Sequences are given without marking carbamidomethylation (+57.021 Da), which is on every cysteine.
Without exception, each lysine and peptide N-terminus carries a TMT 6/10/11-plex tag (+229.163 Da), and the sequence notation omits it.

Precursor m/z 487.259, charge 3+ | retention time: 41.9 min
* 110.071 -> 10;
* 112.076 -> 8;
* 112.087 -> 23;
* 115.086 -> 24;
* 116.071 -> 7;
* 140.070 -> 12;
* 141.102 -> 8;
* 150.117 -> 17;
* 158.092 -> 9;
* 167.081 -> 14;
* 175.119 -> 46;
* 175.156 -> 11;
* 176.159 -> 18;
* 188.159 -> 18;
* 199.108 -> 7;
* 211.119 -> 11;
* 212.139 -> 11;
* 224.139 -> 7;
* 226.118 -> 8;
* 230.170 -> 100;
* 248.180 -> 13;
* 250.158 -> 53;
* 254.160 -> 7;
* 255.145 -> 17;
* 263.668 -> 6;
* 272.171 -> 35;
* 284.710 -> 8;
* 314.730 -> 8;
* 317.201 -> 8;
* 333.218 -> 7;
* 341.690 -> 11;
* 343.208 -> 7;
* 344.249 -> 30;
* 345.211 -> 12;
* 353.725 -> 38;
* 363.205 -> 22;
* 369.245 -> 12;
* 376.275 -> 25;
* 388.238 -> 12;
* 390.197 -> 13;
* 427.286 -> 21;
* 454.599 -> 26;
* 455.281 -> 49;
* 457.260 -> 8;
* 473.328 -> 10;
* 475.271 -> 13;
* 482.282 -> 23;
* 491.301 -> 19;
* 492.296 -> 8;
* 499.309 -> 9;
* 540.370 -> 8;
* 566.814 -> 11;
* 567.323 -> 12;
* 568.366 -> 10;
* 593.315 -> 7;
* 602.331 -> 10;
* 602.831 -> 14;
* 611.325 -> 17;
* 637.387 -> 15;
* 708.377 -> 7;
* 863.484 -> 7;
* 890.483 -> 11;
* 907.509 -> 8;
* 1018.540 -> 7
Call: PQLS[Phospho]PEARPR
Assignment confidence: 0.99
Chemical formula: C57[13C]4H104N18[15N]O20P | Share of listed intensity explained: 49% | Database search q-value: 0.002 | Species: Homo sapiens | Measured neutral mass: 1458.755 Da | Order not shown by the fragments: P1-Q2, P5-E6, A7-R8
Labelled peaks: 112.09 imm(R-NH3), 158.09 y1-NH3, 175.12 y1, 230.17 intact tag, 250.16 y4^2, 254.16 y2-H2O, 255.15 y2-NH3, 272.17 y2, 363.21 y6^2, 427.29 a2, 454.60 p-H3PO4^3, 455.28 b2, 482.28 y4-NH3, 499.31 y4, 540.37 a3, 568.37 b3, 611.33 y5-NH3, 637.39 b4-H3PO4, 708.38 y6-NH3, 863.48 b6-H3PO4, 907.51 y8-H3PO4

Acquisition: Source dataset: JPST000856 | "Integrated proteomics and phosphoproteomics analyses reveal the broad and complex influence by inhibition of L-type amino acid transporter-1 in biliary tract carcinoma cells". The biological material was derived from Homo sapiens. Sample details: strain: KKU-213; material: biliary tract cancer cells; extract: IMAC phosphopeptide enrichment. Proteolysis: trypsin. What were the spectra measured on? Q Exactive.